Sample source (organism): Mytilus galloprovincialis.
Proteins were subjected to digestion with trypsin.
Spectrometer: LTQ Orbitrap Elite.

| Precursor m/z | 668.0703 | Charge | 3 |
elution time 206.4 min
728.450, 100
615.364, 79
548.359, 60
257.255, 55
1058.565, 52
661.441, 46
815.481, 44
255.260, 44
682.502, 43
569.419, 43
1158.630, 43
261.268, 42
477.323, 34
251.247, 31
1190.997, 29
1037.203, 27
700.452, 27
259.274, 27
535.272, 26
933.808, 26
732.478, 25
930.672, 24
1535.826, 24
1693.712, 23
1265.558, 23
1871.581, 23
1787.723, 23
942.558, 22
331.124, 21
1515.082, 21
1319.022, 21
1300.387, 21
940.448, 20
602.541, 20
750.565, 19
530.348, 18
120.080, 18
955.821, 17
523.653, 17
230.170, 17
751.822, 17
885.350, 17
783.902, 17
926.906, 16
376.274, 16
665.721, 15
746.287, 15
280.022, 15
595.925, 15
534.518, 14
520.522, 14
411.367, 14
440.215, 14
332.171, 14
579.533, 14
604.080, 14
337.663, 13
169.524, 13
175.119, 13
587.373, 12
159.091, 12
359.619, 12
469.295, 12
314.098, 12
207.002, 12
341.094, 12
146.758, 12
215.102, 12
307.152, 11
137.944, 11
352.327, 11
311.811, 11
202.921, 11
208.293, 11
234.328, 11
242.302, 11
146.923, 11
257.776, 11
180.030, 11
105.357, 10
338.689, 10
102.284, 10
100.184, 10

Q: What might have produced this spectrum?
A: (+229.16)-GLSQISQDVLALATK(+229.16)
Chance of being right: 99%

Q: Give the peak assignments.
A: y1 +K(+229.16) 376.27 | y2 +T 477.32 | y3 +A 548.36 | y4 +L 661.44 | y5 +A 732.48 | b4 615.36 | b5 +I 728.45 | b6 +S 815.48 | b8 +QD 1058.57 | y3-H2O 530.35 | b3-H2O 469.30 | a4 587.37 | a5 700.45 | int(SQD) 331.12 | intact tag 230.17

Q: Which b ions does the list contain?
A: b4, b5, b6 and b8.